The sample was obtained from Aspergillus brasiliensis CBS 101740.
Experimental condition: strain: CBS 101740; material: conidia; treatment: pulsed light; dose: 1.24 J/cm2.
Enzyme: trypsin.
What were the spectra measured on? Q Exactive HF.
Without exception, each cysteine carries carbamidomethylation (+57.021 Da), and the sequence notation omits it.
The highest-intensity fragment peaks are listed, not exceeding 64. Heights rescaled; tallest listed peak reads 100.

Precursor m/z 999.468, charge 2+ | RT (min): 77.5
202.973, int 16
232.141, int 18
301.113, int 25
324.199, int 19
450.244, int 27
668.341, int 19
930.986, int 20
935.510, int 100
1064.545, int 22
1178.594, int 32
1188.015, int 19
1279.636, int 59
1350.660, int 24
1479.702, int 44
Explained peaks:
y2 232.141
b3 301.113
y4 450.244
y6 668.341
y9 935.510
y10 1064.545
y11 1178.594
y12 1279.636
y13 1350.660
y14 1479.702
Match: GQDFAEATNEPGLAFAFGR
Estimated probability: 99%
Alternatives: none
PTMs: none | Formula: C89H128N24O29 | Calculated mass: 1996.9279 Da | Share of listed intensity explained: 83% | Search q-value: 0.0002 | Taxon: Aspergillus brasiliensis | Precursor neutral mass: 1996.921 Da | Order not fixed by the main ion series: G1-D3, F4-A5, P11-L13, A14-F15, A16-F17, G18-R19